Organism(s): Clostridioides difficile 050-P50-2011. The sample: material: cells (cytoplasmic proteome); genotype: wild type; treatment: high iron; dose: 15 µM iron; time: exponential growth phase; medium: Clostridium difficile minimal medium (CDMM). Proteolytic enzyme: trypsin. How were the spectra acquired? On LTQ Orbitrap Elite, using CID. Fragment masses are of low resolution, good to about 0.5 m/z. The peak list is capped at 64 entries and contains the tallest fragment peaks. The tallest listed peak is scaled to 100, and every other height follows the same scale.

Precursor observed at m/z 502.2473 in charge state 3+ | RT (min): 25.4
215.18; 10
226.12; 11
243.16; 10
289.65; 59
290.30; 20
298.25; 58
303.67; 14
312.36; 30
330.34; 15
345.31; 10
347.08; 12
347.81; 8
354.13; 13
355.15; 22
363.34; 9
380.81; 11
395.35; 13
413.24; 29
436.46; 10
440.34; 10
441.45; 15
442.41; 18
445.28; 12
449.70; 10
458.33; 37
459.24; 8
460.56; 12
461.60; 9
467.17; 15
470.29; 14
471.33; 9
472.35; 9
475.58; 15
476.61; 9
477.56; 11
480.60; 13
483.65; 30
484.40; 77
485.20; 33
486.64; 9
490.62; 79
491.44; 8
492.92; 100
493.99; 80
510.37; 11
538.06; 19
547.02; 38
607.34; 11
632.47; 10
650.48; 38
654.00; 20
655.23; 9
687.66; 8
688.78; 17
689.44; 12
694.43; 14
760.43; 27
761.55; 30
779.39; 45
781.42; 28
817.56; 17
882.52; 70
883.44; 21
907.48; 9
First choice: KFHPITSSDESEK - very strong
Formula: C65H101N17O24; Calculated mass: 1503.7205 Da; Precursor mass error: -0.3 ppm; Precursor neutral mass: 1503.720 Da; Stretches of unproven order: K1-H3, D9-E10, S11-K13
What each peak is:
y8: 882.52
y10^2: 547.02
b5^2: 312.36
b3: 413.24
y7: 781.42
y8+i: 883.44
y6: 694.43
b3-H2O: 395.35
y5: 607.34
b4: 510.37
y3: 363.34
y6^2: 347.81